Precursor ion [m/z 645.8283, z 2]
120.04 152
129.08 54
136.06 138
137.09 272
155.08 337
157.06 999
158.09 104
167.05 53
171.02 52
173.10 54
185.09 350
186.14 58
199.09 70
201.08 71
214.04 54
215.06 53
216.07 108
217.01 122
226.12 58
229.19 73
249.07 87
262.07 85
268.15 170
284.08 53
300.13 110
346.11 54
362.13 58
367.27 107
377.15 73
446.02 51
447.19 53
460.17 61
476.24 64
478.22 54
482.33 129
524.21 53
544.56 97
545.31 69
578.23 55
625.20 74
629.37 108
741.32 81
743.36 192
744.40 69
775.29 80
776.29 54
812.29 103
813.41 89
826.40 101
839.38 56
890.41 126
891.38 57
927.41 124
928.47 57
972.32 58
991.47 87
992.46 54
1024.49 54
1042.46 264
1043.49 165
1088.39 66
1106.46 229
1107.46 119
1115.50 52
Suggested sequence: ALDTM[Oxidation]NFDVIK[Label:13C(6)15N(2)]
Conf.: 99%
Mods: oxidation on M5 and a heavy SILAC label on K11 | Formula: C50[13C]6H91N11[15N]2O19S | Monoisotopic mass: 1289.6417 Da | Error: +0.3 ppm | Intensity explained: 52% | Backbone bonds with an ion: 9 of 10 | Neutral mass: 1289.642 Da
Labelled peaks: Imm-F (120.04) | y1-H2O (137.09) | y1 (155.08) | a2 (157.06) | b2-H2O (167.05) | b2 (185.09) | y2 (268.15) | b3 (300.13) | y3 (367.27) | y4 (482.33) | y5 (629.37) | y6 (743.36) | y6 iso1 (744.40) | y7 (890.41) | y7 iso1 (891.38) | y8 (991.47) | y8 iso1 (992.46) | y9-H2O (1088.39) | y9 (1106.46) | y9 iso1 (1107.46)

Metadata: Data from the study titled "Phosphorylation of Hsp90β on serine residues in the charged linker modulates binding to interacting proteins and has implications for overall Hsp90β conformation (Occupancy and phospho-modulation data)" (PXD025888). Sample organism: Homo sapiens. The peptides were measured on Orbitrap Fusion. Fragment masses are of low resolution, good to about 0.5 m/z.